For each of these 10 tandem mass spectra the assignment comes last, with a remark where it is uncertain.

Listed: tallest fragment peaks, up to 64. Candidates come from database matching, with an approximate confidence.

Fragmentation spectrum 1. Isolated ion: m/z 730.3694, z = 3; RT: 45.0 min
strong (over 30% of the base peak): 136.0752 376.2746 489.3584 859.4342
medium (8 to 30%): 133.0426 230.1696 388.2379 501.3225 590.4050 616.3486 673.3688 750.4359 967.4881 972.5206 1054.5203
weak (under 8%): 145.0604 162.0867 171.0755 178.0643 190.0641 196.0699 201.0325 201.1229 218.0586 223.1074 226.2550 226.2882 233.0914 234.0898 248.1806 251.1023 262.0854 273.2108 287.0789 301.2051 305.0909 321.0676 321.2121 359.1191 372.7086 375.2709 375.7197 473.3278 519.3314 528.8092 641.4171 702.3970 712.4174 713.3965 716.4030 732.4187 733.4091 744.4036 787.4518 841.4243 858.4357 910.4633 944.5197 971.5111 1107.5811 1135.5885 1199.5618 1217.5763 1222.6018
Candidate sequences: {"[+229.1629]-ASLN[+0.9840]GADIYSGC[+57.0215]C[+57.0215]TLK[+229.1629]": 0.99}
Molecular formula: C87[13C]8H155N21[15N]2O31S2
Mass error: -2.1 ppm
Order not fixed by the main ion series: none
Fragment assignments:
imm C(cam) 133.0426
imm Y 136.0752
int. SG 145.0604
int. GC[+57.0215]-CO 190.0641
int. SL 201.1229
int. GC[+57.0215] 218.0586
int. YS-CO 223.1074
intact tag 230.1696
int. YS-H2O 233.0914
int. C[+57.0215]T-CO 234.0898
int. YS 251.1023
int. C[+57.0215]T 262.0854
a1 273.2108
int. SGC[+57.0215]-H2O 287.0789
b1 301.2051
int. SGC[+57.0215] 305.0909
int. C[+57.0215]C[+57.0215] 321.0676
int. N[+0.9840]GAD 359.1191
y4++ 375.7197
y1 376.2746
b2 388.2379
a3 473.3278
y2 489.3584
b3 501.3225
y3 590.4050
b4 616.3486
b5 673.3688
y4-H2O 732.4187
y4-NH3 733.4091
b6 744.4036
y4 750.4359
b7-H2O 841.4243
b7 859.4342
y5 910.4633
a8 944.5197
y6 967.4881
b8 972.5206
y7 1054.5203
a9 1107.5811
b9 1135.5885
y8-H2O 1199.5618
y8 1217.5763
b10 1222.6018

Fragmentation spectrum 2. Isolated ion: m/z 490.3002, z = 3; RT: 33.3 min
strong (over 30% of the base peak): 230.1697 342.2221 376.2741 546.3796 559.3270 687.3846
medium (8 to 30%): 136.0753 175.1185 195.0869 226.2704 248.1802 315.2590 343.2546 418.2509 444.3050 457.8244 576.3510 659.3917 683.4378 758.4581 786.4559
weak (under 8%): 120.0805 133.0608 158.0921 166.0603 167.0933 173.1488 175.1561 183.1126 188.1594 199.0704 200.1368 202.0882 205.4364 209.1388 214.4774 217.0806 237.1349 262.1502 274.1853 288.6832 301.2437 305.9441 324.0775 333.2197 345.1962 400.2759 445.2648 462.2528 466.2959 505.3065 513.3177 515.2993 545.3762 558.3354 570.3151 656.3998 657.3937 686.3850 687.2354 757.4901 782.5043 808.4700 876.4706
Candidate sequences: {"[+229.1629]-ITN[+0.9840]QVHGLK[+229.1629]": 0.95}
Molecular formula: C60[13C]8H115N15[15N]2O18
Mass error: -1.9 ppm
Order not fixed by the main ion series: G7-L8
Fragment assignments:
int. HG-CO 167.0933
int. HG 195.0869
int. TN[+0.9840]-H2O 199.0704
int. VH-CO 209.1388
int. TN[+0.9840] 217.0806
intact tag 230.1697
int. VH 237.1349
a1 315.2590
y4++ 342.2221
b1 343.2546
y1 376.2741
b2 444.3050
y3 546.3796
b3 559.3270
a4 659.3917
y4 683.4378
b4 687.3846
a5 758.4581
y5 782.5043
b5 786.4559

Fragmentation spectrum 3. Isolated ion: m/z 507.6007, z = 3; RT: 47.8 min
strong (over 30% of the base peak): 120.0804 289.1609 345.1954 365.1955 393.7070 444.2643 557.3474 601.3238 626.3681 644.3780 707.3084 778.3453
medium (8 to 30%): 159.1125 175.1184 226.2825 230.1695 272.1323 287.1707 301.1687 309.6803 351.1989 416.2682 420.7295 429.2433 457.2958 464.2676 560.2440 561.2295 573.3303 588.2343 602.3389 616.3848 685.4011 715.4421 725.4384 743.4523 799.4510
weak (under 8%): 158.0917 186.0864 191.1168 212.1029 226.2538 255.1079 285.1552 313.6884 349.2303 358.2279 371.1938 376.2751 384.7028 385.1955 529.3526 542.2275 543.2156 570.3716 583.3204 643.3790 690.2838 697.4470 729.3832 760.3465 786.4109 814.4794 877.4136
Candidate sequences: {"[+229.1629]-DVLSVAFS[-18.0106]SDNR": 0.35, "[+229.1629]-DVLSVAFSS[-18.0106]DNR": 0.35, "[+229.1629]-DVLSVAFSSD[-18.0106]NR": 0.15}
Fragment assignments for the first candidate:
imm F 120.0804
y1-NH3 158.0917
y1 175.1184
intact tag 230.1695
y2-NH3 272.1323
y2 289.1609
b1 345.1954
a2 416.2682
b2 444.2643
a3 529.3526
y5-H2O 542.2275
y5-NH3 543.2156
b3 557.3474
y5 560.2440
a4 616.3848
b4-H2O 626.3681
b4 644.3780
y6-NH3 690.2838
y6 707.3084
b5-H2O 725.4384
b5 743.4523
y7 778.3453
b6 814.4794
y8 877.4136

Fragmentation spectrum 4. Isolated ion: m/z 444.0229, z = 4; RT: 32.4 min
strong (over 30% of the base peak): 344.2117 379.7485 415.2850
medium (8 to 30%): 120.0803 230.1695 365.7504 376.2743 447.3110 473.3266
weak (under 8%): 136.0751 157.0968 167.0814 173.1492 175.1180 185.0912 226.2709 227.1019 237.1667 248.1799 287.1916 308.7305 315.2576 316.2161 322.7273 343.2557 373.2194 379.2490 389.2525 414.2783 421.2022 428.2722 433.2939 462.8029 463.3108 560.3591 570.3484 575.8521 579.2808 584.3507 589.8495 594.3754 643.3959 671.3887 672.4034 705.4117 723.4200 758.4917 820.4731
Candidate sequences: {"[+229.1629]-GK[+229.1629]NPPPEFAK[+229.1629] selected as M+1": 0.99}
Molecular formula: C74[13C]12H137N16[15N]3O20
Order not fixed by the main ion series: none
Fragment assignments:
imm F 120.0803
intact tag 230.1695
b1 287.1916
b2++ 322.7273
y1 376.2743
b3++ 379.7485
b4++ 428.2722
y2 447.3110
b7++ 589.8495
y3 594.3754
y4-H2O 705.4117
y4 723.4200
b3 758.4917
y5 820.4731

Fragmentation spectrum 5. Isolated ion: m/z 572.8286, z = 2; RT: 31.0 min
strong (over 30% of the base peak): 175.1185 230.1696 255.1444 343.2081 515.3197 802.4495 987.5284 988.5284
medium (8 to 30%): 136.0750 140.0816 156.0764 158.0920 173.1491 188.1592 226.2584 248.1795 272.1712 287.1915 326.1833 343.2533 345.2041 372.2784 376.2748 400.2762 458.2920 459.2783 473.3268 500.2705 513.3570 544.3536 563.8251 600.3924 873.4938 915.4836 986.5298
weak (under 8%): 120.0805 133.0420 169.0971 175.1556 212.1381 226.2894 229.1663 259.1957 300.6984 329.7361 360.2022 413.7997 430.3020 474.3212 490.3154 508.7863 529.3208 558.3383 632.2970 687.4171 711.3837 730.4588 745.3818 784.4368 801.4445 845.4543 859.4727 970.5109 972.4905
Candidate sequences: {"[+229.1629]-GLLSSDAPR": 0.99}
Molecular formula: C46[13C]4H86N13[15N]O16
Mass error: -2.1 ppm
Order not fixed by the main ion series: none
Fragment assignments:
y1-NH3 158.0920
int. AP 169.0971
y1 175.1185
intact tag 230.1696
y2-NH3 255.1444
a1 259.1957
y2 272.1712
b1 287.1915
y3-NH3 326.1833
y3 343.2081
a2 372.2784
b2 400.2762
b3 513.3570
prec-H2O++ 563.8251
b4 600.3924
y6 632.2970
b5 687.4171
y7 745.3818
b6-H2O 784.4368
b6 802.4495
b7 873.4938

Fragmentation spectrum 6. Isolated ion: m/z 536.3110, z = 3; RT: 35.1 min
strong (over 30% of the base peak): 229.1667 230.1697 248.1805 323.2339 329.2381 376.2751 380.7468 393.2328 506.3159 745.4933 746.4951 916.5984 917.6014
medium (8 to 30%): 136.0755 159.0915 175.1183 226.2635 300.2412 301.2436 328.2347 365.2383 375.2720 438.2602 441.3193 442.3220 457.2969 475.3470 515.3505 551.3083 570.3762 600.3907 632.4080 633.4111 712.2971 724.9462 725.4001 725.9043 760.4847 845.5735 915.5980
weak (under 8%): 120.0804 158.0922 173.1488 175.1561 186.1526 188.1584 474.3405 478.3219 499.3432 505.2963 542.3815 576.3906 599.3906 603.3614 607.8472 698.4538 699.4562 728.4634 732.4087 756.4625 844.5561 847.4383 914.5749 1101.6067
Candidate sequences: {"[+229.1629]-YLPEN[+0.9840]DLK[+229.1629]R": 0.99}
Molecular formula: C67[13C]8H121N15[15N]2O21
Mass error: -1.3 ppm
Order not fixed by the main ion series: P3-E4, L7-K8
Fragment assignments:
imm Y 136.0755
y1-NH3 158.0922
y1 175.1183
intact tag 230.1697
y3++ 323.2339
a1 365.2383
y4++ 380.7468
b1 393.2328
y5++ 438.2602
a2 478.3219
b2 506.3159
y2-NH3 515.3505
y7++ 551.3083
y8++ 607.8472
b4 732.4087
y4 760.4847
b5 847.4383
y7 1101.6067

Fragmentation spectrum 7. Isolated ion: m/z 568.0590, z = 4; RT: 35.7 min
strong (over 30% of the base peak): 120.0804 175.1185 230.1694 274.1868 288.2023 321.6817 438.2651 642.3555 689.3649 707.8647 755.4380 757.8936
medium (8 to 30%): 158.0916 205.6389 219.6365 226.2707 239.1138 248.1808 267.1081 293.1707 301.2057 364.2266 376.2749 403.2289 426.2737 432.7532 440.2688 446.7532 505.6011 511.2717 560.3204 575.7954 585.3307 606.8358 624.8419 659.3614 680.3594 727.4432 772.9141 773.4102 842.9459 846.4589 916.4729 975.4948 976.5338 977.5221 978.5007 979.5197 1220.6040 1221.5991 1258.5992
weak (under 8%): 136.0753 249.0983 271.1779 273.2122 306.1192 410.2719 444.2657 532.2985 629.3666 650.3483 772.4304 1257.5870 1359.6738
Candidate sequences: {"[+229.1629]-AHFGIHEEMLK[+229.1629]DEVR": 0.99}
Molecular formula: C95[13C]8H163N25[15N]2O28S
Mass error: -1.0 ppm
Order not fixed by the main ion series: M9-D12
Fragment assignments:
imm F 120.0804
y1-NH3 158.0916
y1 175.1185
b2++ 219.6365
intact tag 230.1694
int. HE-CO 239.1138
int. HE-H2O 249.0983
int. HE 267.1081
a1 273.2122
y2 274.1868
b3++ 293.1707
b1 301.2057
b4++ 321.6817
y3 403.2289
a2 410.2719
b2 438.2651
b6++ 446.7532
y10+++ 505.6011
b7++ 511.2717
y7++ 560.3204
b8++ 575.7954
b3 585.3307
y8++ 624.8419
b4 642.3555
y9-H2O++ 680.3594
y9++ 689.3649
a5 727.4432
b5 755.4380
y10++ 757.8936
y12++ 842.9459
y13++ 916.4729

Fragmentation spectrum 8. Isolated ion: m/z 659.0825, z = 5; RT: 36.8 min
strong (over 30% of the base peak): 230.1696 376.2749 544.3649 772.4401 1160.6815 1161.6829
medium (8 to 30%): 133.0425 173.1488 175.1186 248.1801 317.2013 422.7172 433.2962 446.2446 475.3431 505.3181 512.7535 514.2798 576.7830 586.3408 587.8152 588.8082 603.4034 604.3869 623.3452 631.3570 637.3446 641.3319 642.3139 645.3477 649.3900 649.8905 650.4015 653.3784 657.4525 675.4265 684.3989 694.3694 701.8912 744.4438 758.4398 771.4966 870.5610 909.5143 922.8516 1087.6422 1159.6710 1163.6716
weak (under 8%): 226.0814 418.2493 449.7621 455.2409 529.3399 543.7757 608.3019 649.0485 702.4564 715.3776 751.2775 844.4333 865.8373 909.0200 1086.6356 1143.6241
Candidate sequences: {"[+229.1629]-FC[+57.0215]EC[+57.0215]DDREC[+57.0215]IDDETEEIC[+57.0215]GGHGK[+229.1629] selected as M+2": 0.85}
Molecular formula: C126[13C]8H207N35[15N]2O51S4
Order not fixed by the main ion series: F1-C9, I10-D12, E13-T14, E16-I17, G19-H21
Fragment assignments:
imm C(cam) 133.0425
intact tag 230.1696
y1 376.2749
y6++ 422.7172
y2 433.2962
y8++ 543.7757
y9++ 608.3019
y5 684.3989
b9++ 751.2775
y6 844.4333
b12++ 922.8516

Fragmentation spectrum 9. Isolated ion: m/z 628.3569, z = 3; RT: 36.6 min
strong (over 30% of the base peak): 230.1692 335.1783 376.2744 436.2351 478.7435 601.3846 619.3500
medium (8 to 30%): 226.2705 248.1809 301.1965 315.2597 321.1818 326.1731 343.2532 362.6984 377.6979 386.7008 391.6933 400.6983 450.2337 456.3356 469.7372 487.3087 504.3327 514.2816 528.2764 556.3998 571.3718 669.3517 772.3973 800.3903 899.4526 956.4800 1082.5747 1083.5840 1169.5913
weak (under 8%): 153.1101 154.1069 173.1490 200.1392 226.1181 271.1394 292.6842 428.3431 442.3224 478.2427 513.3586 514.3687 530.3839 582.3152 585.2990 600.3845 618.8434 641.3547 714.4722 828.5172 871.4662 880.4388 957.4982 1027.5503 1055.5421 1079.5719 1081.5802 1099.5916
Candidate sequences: {"[+229.1629]-AH[+57.0215]SSMVGVNLPQK[+229.1629]": 0.70}
Fragment assignments:
int. PQ 226.1181
intact tag 230.1692
int. GVN 271.1394
y3-NH3++ 292.6842
y3++ 301.1965
b4-H2O++ 326.1731
b4++ 335.1783
y1 376.2744
b5-H2O++ 391.6933
b5++ 400.6983
b6++ 450.2337
b7-H2O++ 469.7372
b7++ 478.7435
y2-NH3 487.3087
y2 504.3327
b8++ 528.2764
b3 582.3152
b9++ 585.2990
y3 601.3846
a4 641.3547
b4 669.3517
y4 714.4722
a5 772.3973
b5 800.3903
y5 828.5172
a6 871.4662
b6 899.4526
b7 956.4800
a8 1027.5503
b8 1055.5421
b9 1169.5913

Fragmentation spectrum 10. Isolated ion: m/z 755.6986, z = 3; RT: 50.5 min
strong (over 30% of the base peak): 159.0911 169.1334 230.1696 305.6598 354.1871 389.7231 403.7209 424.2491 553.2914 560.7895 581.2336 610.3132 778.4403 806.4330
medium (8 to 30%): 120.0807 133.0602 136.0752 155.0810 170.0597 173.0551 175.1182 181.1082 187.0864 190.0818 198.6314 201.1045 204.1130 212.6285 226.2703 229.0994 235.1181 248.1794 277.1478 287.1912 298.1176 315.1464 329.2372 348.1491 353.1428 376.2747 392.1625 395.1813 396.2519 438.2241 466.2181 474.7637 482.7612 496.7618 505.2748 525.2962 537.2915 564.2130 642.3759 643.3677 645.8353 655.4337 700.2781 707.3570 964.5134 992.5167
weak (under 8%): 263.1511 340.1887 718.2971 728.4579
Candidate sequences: {"[+229.1629]-GHEGPVWQVAWAHPMYGN": 0.99}
Molecular formula: C102[13C]4H146N27[15N]O26S
Mass error: -2.1 ppm
Order not fixed by the main ion series: V9-A10, W11-A12, P14-M15
Fragment assignments:
y1 133.0602
imm Y 136.0752
int. GP 155.0810
imm W 159.0911
y2-NH3 173.0551
y2 190.0818
int. PM-CO 201.1045
b2++ 212.6285
int. PM 229.0994
intact tag 230.1696
int. HP 235.1181
b3++ 277.1478
b1 287.1912
b4++ 305.6598
int. WQ 315.1464
y3 353.1428
b5++ 354.1871
int. PMY 392.1625
int. WAH 395.1813
a2 396.2519
b6++ 403.7209
b2 424.2491
int. AWAH 466.2181
b7++ 496.7618
a3 525.2962
b3 553.2914
b8++ 560.7895
y5-NH3 564.2130
y5 581.2336
b4 610.3132
b10++ 645.8353
y6 718.2971
a6 778.4403
b6 806.4330
a7 964.5134
b7 992.5167

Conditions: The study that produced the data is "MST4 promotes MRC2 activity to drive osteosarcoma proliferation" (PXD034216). In terms of species, the sample is from Homo sapiens. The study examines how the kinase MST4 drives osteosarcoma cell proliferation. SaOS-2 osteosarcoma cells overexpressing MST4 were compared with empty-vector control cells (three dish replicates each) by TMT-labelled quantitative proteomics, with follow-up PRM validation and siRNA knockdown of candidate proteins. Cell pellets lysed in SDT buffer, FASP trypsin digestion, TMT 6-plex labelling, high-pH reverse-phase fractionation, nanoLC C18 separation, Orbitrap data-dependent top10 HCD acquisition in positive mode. Sample details: strain: SaOS-2; material: osteosarcoma cells; tmt mix: MST4 overexpression and empty vector control, three replicates each. Proteolytic enzyme: trypsin. Tandem mass spectra were obtained on Orbitrap Fusion by means of HCD fragmentation.